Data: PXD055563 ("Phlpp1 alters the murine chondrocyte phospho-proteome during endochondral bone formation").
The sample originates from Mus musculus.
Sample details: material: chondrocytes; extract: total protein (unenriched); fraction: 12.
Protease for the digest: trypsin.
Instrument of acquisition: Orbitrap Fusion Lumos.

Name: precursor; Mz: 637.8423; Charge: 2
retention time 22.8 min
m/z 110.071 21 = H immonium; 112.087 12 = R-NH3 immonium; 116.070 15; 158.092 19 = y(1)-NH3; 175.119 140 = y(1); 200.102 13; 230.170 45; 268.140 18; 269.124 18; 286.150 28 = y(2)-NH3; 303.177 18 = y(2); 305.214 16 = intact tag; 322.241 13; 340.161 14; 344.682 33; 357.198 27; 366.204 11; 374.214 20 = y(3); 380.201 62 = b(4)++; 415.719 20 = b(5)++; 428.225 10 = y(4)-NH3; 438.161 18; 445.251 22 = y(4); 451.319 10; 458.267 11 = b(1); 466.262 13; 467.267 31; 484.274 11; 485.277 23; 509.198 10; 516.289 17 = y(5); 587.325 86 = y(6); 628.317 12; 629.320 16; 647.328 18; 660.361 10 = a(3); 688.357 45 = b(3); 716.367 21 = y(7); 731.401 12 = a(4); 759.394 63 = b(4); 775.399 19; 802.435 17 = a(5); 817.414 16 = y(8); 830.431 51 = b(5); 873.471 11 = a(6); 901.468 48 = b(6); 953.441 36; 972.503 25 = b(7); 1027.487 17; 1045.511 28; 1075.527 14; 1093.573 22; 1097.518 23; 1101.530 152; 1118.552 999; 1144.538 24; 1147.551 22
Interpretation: (tmtpro)-H(ox)TEAAAAQR
How sure: fairly high
Runners-up: -
PTMs: a TMTpro tag on the N-terminus and oxidation on H1
Elemental formula: C46[13C]7H88N16[15N]2O18
Calculated monoisotopic mass: 1273.6700 Da
Taxon: Mus musculus
Order not fixed by the main ion series: none